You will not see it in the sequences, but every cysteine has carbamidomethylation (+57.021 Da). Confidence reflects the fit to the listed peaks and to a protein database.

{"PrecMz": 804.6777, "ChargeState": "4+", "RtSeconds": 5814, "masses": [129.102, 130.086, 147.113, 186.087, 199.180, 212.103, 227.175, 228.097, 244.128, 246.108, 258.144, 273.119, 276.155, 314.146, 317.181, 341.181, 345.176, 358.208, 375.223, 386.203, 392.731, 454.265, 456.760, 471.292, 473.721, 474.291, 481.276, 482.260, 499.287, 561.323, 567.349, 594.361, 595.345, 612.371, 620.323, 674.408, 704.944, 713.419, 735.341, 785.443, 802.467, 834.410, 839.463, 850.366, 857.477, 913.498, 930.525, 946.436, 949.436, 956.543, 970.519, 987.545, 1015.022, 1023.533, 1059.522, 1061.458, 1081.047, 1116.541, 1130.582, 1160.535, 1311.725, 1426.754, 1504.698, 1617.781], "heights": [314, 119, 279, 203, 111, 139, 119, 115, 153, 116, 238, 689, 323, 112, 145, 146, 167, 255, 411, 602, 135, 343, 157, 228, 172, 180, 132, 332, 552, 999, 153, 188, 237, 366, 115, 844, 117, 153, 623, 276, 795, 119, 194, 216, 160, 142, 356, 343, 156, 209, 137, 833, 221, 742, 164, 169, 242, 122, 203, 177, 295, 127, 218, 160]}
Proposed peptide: TGNLLLTSGVVDPQTGHVDPNLGQQISVVEK
How sure: 0.99
Chemical formula: C139H231N39O48 | Precursor mass error: -0.5 ppm | Bonds covered: 20 of 30 | Residues whose order the peaks leave open: T1-N3, S8-G9, P13-V18, P20-L22
Ion assignments: y1-H2O 129.102, y1-NH3 130.086, y1 147.113, internal GQ 186.087, internal LL-CO 199.180, internal PN 212.103, internal LL 227.175, internal TSG-H2O 228.097, internal SGV 244.128, internal TSG 246.108, y2-H2O 258.144, b3 273.119, y2 276.155, internal GQQ 314.146, internal TSGV 345.176, a4 358.208, y3 375.223, b4 386.203, y7-H2O++ 392.731, y8-H2O++ 456.760, a5 471.292, y4 474.291, b5-H2O 481.276, b5-NH3 482.260, b5 499.287, y5 561.323, b6-H2O 594.361, b6-NH3 595.345, b6 612.371, y6 674.408, b7 713.419, y7-NH3 785.443, y7 802.467, b9-H2O 839.463, b9 857.477, y8-NH3 913.498, y8 930.525, b10 956.543, y9-NH3 970.519, y9 987.545, y19-NH3++ 1015.022, y19++ 1023.533, y20++ 1081.047, y21++ 1130.582, y12 1311.725, y13 1426.754

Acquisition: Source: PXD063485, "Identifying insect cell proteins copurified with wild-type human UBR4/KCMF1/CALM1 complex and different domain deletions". The sample under study is from Trichoplusia ni. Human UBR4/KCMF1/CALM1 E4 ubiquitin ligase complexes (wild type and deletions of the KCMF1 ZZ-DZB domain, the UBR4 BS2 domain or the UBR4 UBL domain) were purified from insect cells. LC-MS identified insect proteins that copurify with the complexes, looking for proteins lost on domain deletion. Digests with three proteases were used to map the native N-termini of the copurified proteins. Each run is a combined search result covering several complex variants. Recorded for this sample: strain: High Five cells; material: purified recombinant human UBR4/KCMF1/CALM1 complex with copurified insect proteins; extract: HisTrap affinity and size-exclusion purification. Proteolytic enzyme: trypsin. Acquisition: HCD on Orbitrap Exploris 480.